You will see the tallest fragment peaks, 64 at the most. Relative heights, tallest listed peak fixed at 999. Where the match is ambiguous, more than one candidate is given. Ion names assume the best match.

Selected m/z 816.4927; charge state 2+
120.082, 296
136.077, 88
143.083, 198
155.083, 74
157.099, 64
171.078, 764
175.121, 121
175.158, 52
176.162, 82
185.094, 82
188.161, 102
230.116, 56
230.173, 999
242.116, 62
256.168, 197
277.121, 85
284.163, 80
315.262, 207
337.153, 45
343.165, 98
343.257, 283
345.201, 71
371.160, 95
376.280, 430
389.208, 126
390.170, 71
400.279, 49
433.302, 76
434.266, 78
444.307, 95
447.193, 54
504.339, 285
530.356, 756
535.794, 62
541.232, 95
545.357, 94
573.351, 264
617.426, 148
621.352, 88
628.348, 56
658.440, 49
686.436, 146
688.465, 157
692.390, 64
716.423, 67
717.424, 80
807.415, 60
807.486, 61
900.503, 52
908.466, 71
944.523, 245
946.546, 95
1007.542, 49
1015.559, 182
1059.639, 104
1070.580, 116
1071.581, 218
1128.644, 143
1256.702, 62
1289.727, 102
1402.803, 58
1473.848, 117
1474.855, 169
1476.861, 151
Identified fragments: y1 = 376.28 | y2 = 504.34 | y3 = 617.43 | y4 = 688.47 | y6 = 946.55 | y7 = 1059.64 | y9 = 1289.73 | b1 = 343.26 | b2 = 444.31 | b3 = 573.35 | b4 = 686.44 | b6 = 944.52 | b7 = 1015.56 | b8 = 1128.64 | b9 = 1256.70 | a1 = 315.26 | a3 = 545.36 | a4 = 658.44 | precursor-H2O^2 = 807.49 | cleaved tag = 230.17
Leading candidate: (+229.16)-LTELEEALQK(+229.16) [very strong]
Chemical formula: C67[13C]8H128N14[15N]2O23; Calculated monoisotopic mass: 1630.9547 Da; Precursor mass error: +9.9 ppm; Backbone bonds with an ion: 8 of 9; Protein match: Keratin, type II cytoskeletal 5 (Krt5, Q922U2)

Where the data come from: The sample: organism: Mus musculus; material: skin; treatment: vehicle (propylene glycol, ethanol, water); time: 1 week; fraction: 4. The digestion used trypsin. Fragmentation: HCD; instrument: Q Exactive.